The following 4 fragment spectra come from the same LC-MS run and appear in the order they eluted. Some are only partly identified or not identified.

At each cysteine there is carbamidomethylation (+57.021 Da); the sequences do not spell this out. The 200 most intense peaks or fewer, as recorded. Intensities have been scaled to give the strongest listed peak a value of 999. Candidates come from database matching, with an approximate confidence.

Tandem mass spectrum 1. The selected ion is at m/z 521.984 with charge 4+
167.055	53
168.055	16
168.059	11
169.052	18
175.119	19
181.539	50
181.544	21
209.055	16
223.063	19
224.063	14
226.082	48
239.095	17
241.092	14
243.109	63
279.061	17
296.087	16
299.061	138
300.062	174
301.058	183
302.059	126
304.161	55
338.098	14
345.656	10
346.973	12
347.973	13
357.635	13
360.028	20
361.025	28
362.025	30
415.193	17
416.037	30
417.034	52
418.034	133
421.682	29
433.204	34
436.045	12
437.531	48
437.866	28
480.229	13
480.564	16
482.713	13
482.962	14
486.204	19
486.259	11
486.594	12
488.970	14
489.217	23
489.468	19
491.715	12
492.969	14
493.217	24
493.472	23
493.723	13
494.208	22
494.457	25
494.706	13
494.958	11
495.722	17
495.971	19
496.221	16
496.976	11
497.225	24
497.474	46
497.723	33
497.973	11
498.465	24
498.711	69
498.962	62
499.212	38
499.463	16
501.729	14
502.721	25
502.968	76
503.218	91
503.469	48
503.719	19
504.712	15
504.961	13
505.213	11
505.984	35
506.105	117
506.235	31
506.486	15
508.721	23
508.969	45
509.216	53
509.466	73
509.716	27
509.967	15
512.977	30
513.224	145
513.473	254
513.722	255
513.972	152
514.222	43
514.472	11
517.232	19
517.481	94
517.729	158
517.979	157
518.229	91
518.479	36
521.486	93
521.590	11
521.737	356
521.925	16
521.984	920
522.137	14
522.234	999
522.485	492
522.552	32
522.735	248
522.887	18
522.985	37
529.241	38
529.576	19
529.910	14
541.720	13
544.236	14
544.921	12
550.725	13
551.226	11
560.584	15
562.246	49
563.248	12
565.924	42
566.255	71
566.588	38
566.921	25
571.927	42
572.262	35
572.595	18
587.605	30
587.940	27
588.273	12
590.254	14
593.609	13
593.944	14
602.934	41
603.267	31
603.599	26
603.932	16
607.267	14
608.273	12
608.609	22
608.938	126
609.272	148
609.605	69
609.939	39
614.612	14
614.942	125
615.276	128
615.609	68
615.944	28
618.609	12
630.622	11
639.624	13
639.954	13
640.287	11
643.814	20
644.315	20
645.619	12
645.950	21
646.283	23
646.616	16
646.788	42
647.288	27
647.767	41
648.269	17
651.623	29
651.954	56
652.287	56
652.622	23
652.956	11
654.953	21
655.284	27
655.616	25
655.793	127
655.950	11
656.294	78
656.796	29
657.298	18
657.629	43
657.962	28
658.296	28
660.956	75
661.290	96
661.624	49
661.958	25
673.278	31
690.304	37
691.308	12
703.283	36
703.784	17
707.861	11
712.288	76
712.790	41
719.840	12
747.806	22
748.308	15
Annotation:
175.119,y1
226.082,b2-NH3
243.109,b2
304.161,y2
345.656,y5++
415.193,y3-H2O
433.204,y3
437.531,y10+++
437.866,y10+++ isotope
480.229,y11+++
480.564,y11+++ isotope
486.204,y7++
493.472,y15++++
493.723,y15++++ isotope
505.984,prec-CH4SO++++
506.235,prec-CH4SO++++ isotope
506.486,prec-CH4SO++++ 2nd isotope
517.481,prec-H2O++++
517.729,prec-NH3++++
517.979,prec-NH3++++ isotope
518.229,prec-NH3++++ 2nd isotope
518.479,prec-NH3++++ 3rd isotope
521.984,prec++++
522.234,prec++++ isotope
522.485,prec++++ 2nd isotope
522.735,prec++++ 3rd isotope
529.241,y12+++
529.576,y12+++ isotope
529.910,y12+++ 2nd isotope
541.720,y8-H2O++
544.236,y4-H2O
550.725,y8++
551.226,y8++ isotope
562.246,y4
563.248,y4 isotope
571.927,y13+++
572.262,y13+++ isotope
572.595,y13+++ 2nd isotope
607.267,y9++
614.942,y14+++
615.276,y14+++ isotope
615.609,y14+++ 2nd isotope
615.944,y14+++ 3rd isotope
646.788,y10-H2O++
647.288,y10-H2O++ isotope
655.793,y10++
656.294,y10++ isotope
656.796,y10++ 2nd isotope
657.298,y10++ 3rd isotope
657.629,y15+++
657.962,y15+++ isotope
658.296,y15+++ 2nd isotope
673.278,y5-NH3
690.304,y5
691.308,y5 isotope
719.840,y11++
Sequence: NQEQM(+15.99)KPLEEKQEEER plus an aluminium ion in place of three protons (+23.958 Da), site not determined
Confidence: highly likely

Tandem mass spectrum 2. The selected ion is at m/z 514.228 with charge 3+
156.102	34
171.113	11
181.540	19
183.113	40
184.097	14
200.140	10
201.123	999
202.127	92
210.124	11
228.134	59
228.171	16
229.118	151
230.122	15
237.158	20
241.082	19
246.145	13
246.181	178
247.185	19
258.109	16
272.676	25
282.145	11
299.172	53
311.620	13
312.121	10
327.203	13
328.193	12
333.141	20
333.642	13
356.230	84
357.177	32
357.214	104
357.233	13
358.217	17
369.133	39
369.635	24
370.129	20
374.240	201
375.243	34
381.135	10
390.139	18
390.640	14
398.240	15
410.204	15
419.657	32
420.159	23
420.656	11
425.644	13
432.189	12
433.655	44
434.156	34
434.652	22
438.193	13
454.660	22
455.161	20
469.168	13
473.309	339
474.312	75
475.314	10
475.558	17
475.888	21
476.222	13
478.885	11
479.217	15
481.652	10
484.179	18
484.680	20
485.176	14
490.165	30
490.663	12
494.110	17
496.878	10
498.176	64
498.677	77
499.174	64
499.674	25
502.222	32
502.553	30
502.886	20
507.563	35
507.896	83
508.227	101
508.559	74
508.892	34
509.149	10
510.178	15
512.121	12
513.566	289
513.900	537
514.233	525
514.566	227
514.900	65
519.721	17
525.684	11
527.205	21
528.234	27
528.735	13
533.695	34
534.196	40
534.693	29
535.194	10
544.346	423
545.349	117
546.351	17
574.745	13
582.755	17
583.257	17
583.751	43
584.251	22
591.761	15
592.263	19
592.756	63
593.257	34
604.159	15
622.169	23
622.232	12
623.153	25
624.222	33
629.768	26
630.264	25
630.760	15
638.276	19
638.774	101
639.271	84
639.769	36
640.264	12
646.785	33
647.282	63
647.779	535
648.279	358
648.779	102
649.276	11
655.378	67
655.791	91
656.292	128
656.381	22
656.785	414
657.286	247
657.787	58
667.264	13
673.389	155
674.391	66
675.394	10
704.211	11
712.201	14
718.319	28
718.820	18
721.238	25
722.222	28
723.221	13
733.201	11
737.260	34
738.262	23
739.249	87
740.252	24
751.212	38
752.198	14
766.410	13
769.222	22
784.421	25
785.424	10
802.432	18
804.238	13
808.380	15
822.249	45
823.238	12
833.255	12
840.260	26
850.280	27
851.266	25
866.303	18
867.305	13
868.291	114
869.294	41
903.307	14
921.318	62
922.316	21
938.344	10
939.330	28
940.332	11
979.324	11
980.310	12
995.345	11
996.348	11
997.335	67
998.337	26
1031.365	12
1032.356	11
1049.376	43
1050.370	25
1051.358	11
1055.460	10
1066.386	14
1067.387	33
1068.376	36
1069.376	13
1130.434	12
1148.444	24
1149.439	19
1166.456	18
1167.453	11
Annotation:
171.113,int AV
200.140,int VQ-CO
201.123,a2
202.127,a2 isotope
228.134,int VQ
228.171,y2-H2O
229.118,b2
230.122,b2 isotope
237.158,y4++
246.181,y2
247.185,y2 isotope
258.109,int QE
272.676,y5++
299.172,int AVQ
327.203,int VQV
328.193,y6-H2O++
356.230,y3-H2O
357.177,b3
357.214,y3-NH3
357.233,y3-H2O isotope
358.217,y3-NH3 isotope
374.240,y3
375.243,y3 isotope
398.240,int AVQV
438.193,y11+++
473.309,y4
474.312,y4 isotope
475.314,y4 2nd isotope
475.888,y12+++
476.222,y12+++ isotope
508.227,prec-H2O+++
508.559,prec-H2O+++ isotope
508.892,prec-H2O+++ 2nd isotope
512.121,int END(+23.96)E
514.233,prec+++
514.566,prec+++ isotope
514.900,prec+++ 2nd isotope
519.721,y9-NH3++
528.234,y9++
528.735,y9++ isotope
544.346,y5
545.349,y5 isotope
546.351,y5 2nd isotope
583.751,y10-H2O++
584.251,y10-H2O++ isotope
592.756,y10++
593.257,y10++ isotope
647.779,y11-H2O++
648.279,y11-H2O++ isotope
648.779,y11-H2O++ 2nd isotope
649.276,y11-H2O++ 3rd isotope
655.378,y6-H2O
656.381,y6-H2O isotope
656.785,y11++
657.286,y11++ isotope
657.787,y11++ 2nd isotope
673.389,y6
674.391,y6 isotope
675.394,y6 2nd isotope
721.238,b6-H2O
722.222,b6-NH3
723.221,b6-NH3 isotope
739.249,b6
740.252,b6 isotope
784.421,y7-H2O
785.424,y7-H2O isotope
802.432,y7
850.280,b7-H2O
851.266,b7-NH3
868.291,b7
869.294,b7 isotope
979.324,b8-H2O
980.310,b8-NH3
997.335,b8
998.337,b8 isotope
1055.460,y9
1068.376,b9
1069.376,b9 isotope
Sequence: DIQENDEEAVQVK, carrying an aluminium ion in place of three protons (+23.958 Da) at an undetermined site
Confidence: highly likely

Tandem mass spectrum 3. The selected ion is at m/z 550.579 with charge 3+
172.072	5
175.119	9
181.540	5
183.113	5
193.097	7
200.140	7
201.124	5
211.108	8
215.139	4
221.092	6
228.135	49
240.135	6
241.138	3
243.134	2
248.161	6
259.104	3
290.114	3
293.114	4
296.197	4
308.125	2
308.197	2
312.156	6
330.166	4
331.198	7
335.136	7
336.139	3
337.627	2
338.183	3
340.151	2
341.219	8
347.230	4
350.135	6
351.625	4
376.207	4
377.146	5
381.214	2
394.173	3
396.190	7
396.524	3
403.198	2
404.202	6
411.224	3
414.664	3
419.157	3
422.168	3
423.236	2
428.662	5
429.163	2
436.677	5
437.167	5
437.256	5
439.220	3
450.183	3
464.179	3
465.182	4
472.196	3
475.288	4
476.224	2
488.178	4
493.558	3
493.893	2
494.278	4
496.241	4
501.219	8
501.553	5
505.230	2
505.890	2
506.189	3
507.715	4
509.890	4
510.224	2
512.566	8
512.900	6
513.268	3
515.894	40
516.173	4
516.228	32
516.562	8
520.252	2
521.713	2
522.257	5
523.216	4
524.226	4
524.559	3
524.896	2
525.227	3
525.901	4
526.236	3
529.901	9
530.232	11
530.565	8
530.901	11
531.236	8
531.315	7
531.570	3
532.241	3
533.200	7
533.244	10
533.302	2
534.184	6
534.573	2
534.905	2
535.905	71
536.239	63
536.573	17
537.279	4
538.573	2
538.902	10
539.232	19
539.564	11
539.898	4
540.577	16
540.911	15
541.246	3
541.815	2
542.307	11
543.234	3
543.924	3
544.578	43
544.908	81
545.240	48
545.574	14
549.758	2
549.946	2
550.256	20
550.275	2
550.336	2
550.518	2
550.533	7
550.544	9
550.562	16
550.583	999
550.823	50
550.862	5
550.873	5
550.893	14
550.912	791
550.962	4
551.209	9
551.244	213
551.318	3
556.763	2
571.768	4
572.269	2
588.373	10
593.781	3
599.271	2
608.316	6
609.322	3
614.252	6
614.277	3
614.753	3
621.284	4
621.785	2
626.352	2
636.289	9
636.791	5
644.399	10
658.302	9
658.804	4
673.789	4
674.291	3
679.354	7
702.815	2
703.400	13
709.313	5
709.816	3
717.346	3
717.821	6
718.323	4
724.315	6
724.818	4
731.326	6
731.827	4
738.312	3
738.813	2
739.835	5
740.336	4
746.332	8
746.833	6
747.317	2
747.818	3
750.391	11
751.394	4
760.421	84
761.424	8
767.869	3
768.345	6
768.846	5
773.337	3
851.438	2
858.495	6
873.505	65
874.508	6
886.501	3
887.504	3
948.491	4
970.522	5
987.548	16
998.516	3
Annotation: no assignments
Sequence: unknown

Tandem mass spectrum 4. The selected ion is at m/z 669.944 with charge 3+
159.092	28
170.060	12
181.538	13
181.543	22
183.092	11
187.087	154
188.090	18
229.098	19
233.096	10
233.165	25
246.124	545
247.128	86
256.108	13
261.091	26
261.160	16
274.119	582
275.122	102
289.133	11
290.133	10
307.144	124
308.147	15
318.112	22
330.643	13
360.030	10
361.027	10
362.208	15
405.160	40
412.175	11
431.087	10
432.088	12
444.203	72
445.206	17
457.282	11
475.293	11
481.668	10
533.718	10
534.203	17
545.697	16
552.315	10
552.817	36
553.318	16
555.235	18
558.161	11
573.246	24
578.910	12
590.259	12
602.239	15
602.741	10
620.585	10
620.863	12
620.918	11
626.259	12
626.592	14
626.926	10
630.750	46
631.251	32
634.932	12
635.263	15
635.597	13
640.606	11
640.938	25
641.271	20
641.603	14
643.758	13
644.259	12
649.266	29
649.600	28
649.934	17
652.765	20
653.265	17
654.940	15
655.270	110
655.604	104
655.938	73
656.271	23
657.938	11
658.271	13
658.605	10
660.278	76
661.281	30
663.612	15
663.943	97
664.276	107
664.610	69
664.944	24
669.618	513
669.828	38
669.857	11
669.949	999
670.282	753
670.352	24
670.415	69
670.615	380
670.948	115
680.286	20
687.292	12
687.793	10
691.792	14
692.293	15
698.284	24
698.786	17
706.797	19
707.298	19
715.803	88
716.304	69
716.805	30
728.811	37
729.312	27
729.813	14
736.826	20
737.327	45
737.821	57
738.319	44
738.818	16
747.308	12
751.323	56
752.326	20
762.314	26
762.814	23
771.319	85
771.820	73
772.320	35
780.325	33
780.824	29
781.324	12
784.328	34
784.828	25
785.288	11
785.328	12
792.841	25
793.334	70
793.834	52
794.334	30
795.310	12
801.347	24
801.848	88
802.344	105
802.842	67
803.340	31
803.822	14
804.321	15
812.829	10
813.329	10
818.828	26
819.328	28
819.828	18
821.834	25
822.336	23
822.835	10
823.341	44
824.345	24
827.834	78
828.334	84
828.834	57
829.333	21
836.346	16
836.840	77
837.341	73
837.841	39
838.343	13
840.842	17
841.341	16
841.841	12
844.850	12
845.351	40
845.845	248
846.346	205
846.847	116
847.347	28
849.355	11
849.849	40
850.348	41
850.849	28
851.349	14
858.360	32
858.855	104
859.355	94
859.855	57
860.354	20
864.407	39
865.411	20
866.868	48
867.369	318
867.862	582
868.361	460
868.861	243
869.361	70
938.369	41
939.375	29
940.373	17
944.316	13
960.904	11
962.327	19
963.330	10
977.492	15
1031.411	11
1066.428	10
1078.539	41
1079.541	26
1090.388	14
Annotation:
159.092,immonium W
233.096,int ME-CO
246.124,a2
247.128,a2 isotope
256.108,b2-H2O
261.091,int ME
274.119,b2
275.122,b2 isotope
289.133,y2-H2O
307.144,y2
308.147,y2 isotope
318.112,int MEG
330.643,y5++
405.160,b3
412.175,y6++
444.203,y3
445.206,y3 isotope
481.668,y7++
534.203,b4
545.697,y8++
555.235,y4-H2O
573.246,y4
578.910,y14+++
602.239,y9++
602.741,y9++ isotope
640.938,y15+++
641.271,y15+++ isotope
641.603,y15+++ 2nd isotope
643.758,y10-H2O++
644.259,y10-H2O++ isotope
652.765,y10++
653.265,y10++ isotope
660.278,y5
661.281,y5 isotope
663.943,prec-H2O+++
664.276,prec-H2O+++ isotope
664.610,prec-H2O+++ 2nd isotope
664.944,prec-H2O+++ 3rd isotope
669.949,prec+++
670.282,prec+++ isotope
670.615,prec+++ 2nd isotope
670.948,prec+++ 3rd isotope
728.811,y12-H2O++
729.312,y12-H2O++ isotope
729.813,y12-H2O++ 2nd isotope
737.821,y12++
738.319,y12++ isotope
738.818,y12++ 2nd isotope
793.334,y13-H2O++
793.834,y13-H2O++ isotope
794.334,y13-H2O++ 2nd isotope
802.344,y13++
802.842,y13++ isotope
803.340,y13++ 2nd isotope
823.341,y6
824.345,y6 isotope
858.855,y14-H2O++
859.355,y14-H2O++ isotope
859.855,y14-H2O++ 2nd isotope
860.354,y14-H2O++ 3rd isotope
867.862,y14++
868.361,y14++ isotope
868.861,y14++ 2nd isotope
869.361,y14++ 3rd isotope
944.316,y7-H2O
960.904,y15++
962.327,y7
963.330,y7 isotope
1090.388,y8
Sequence: SWMEGLTLQDYSEHCK with an aluminium ion in place of three protons (+23.958 Da) (unlocalised)
Confidence: highly likely

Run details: Species: Homo sapiens. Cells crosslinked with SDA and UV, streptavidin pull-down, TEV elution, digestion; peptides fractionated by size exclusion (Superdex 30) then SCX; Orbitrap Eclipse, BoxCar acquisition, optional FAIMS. Recorded for this sample: treatment: in situ SDA crosslinking with UV; fraction: SEC fraction 10. Proteins were subjected to digestion with trypsin. Mass spectrometer: Orbitrap Eclipse.